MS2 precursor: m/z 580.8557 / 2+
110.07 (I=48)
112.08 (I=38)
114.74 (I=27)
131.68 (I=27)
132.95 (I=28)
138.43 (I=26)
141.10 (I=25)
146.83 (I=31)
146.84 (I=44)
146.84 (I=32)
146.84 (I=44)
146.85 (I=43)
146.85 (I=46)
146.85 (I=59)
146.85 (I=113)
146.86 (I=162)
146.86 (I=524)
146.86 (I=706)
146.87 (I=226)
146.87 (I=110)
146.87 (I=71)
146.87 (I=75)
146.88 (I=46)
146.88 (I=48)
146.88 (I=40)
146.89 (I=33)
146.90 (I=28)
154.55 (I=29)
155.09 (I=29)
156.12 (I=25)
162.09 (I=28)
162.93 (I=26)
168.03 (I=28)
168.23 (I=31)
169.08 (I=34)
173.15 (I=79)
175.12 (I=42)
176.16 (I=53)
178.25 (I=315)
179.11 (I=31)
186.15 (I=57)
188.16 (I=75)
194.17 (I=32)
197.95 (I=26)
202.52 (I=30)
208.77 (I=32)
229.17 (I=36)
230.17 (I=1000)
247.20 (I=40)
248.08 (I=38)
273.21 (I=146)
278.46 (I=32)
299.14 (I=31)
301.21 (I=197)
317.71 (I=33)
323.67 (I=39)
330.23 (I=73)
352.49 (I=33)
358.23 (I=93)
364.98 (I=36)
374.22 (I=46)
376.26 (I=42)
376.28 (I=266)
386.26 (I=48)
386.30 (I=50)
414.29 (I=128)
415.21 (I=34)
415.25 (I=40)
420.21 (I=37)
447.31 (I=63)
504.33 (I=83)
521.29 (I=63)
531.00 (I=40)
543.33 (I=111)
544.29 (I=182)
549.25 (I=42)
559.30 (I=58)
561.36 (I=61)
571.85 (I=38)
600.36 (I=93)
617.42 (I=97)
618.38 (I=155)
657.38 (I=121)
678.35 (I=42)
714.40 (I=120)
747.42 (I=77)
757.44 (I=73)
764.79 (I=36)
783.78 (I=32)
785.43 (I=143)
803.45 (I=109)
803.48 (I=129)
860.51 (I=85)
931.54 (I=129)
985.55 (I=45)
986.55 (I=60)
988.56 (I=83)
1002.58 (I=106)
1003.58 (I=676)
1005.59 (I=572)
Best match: (tmt)-ALEGNAK(tmt)
Confidence: 99%
PTMs: a TMT 6/10/11-plex tag on the N-terminus and a TMT 6/10/11-plex tag on K7; Formula: C45[13C]8H91N11[15N]2O15; Error: +0.2 ppm; Cleavages seen: 6 of 6; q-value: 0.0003
Fragment assignments:
230.17: tag ion
273.21: a(1)
301.21: b(1)
376.28: y(1)
386.30: a(2)
414.29: b(2)
447.31: y(2)
543.33: b(3)
561.36: y(3)
571.85: precursor-H2O²⁺
600.36: b(4)
618.38: y(4)
714.40: b(5)
747.42: y(5)
757.44: a(6)
785.43: b(6)
860.51: y(6)

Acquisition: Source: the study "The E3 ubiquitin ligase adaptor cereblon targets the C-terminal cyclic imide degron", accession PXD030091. Organisms in this study: Homo sapiens and Bos taurus. The study maps C-terminal cyclic imide post-translational modifications in proteins and tests whether the E3 ligase adaptor cereblon recognises them as degrons. Proteomes of tissues (red blood cells, bovine lens) and human cell lines were profiled by TMT-labelled quantitative proteomics to see how cereblon regulates these modifications globally. Sample details: strain: HEK293T; material: cultured cells; extract: tryptic peptides, high-pH reversed-phase fraction; fraction: 8. The digest was prepared with trypsin. Instrument = Orbitrap Fusion Lumos; fragmentation = HCD.